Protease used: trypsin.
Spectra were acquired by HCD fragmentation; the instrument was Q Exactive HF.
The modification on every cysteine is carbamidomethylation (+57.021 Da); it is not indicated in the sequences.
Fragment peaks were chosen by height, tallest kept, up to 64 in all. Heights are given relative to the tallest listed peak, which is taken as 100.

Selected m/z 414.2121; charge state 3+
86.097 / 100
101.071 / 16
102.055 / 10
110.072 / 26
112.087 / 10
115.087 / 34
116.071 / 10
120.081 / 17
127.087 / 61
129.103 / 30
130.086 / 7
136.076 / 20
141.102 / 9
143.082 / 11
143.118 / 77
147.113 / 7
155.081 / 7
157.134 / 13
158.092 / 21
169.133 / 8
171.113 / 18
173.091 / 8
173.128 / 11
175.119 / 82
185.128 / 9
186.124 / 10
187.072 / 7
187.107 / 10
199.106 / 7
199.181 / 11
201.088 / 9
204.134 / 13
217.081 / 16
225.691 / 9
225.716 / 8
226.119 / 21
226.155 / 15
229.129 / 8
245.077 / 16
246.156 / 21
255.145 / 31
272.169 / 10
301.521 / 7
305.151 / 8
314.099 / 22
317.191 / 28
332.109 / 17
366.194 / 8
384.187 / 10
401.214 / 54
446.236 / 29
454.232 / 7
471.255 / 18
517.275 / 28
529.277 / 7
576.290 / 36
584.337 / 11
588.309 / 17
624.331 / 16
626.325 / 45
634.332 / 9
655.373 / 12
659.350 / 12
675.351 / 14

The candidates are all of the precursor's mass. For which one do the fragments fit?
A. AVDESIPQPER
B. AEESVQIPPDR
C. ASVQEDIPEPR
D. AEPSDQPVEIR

Choice A, AVDESIPQPER. Looking at matched b and y ions, we get 5 for A, 2 for B, 3 for C and 2 for D.

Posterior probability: 0.98
Identified fragments: 175.119 [y1], 401.214 [y3], 529.277 [y4], 626.325 [y5], 171.113 [b2], 158.092 [y1-NH3], 384.187 [y3-NH3], 305.151 [y5-NH3^2+], 576.290 [y10-H2O^2+], 143.118 [a2], 314.099 [internal DES-H2O], 332.109 [internal DES], 86.097 [Imm-L/I], 101.071 [Imm-Q], 102.055 [Imm-E], 112.087 [Imm-R-NH3]
Further peaks fit a co-eluting peptide: KQDVIAAAEAAR (3+, m/z 414.90): 246.156 [y2], 317.191 [y3], 446.236 [y4], 471.255 [b4], 517.275 [y5], 584.337 [b5], 588.309 [y6], 655.373 [b6], 659.350 [y7]